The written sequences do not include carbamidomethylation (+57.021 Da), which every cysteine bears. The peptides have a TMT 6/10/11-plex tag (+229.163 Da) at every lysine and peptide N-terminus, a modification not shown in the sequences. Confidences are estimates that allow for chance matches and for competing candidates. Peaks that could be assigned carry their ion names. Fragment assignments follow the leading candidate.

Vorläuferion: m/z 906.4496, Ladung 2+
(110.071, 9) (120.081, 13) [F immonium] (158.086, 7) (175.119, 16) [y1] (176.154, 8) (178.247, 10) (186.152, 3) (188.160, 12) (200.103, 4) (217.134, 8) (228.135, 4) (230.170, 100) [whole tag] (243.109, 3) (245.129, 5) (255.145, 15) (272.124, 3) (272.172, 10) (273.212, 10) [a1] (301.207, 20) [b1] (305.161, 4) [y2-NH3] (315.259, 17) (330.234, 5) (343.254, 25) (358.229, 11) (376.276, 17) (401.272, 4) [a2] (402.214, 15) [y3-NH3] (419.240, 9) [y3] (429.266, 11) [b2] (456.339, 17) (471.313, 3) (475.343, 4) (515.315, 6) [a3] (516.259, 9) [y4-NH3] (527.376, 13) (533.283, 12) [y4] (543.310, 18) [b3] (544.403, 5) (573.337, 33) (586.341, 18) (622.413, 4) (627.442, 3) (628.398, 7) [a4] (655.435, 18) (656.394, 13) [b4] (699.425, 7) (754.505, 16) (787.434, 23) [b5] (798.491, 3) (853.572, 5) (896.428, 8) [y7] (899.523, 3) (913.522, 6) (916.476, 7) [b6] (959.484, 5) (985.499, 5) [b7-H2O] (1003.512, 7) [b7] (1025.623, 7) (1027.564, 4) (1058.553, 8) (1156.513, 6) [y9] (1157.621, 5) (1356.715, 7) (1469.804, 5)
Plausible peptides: {"AQNIMESFENPFR": "very strong"}
PTMs: only the fixed ones
Elemental formula: C77[13C]4H123N20[15N]O24S
Calculated mass: 1810.8875 Da
Error: -1.6 ppm
Explained intensity: 46%
Cleavages seen: 10 of 12
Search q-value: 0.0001
Protein: Exosome complex component 10 (EXOSC10, Q01780)
Protein's organism: Homo sapiens
Precursor neutral mass: 1810.885 Da

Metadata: Organism(s): Homo sapiens. Enzymatic digestion was performed using trypsin. Which instrument? Q Exactive.